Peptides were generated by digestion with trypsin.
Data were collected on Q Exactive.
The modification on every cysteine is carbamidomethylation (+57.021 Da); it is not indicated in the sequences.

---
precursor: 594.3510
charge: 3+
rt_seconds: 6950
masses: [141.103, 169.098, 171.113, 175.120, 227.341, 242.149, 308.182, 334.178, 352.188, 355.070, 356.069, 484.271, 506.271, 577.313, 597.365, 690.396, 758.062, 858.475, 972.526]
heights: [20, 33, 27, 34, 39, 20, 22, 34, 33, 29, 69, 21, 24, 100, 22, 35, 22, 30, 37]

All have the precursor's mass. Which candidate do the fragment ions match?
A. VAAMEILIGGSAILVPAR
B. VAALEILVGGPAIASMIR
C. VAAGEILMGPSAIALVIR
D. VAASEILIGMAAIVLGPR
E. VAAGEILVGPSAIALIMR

Selected: B, VAALEILVGGPAIASMIR.

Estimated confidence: 99%
Annotated peaks: 141.103 [int PA-CO], 169.098 [int PA], 171.113 [b2+], 175.120 [y1+], 242.149 [b3+], 484.271 [b5+], 506.271 [y4+], 577.313 [y5+], 597.365 [b6+], 690.396 [y6+], 858.475 [y8+], 972.526 [y10+]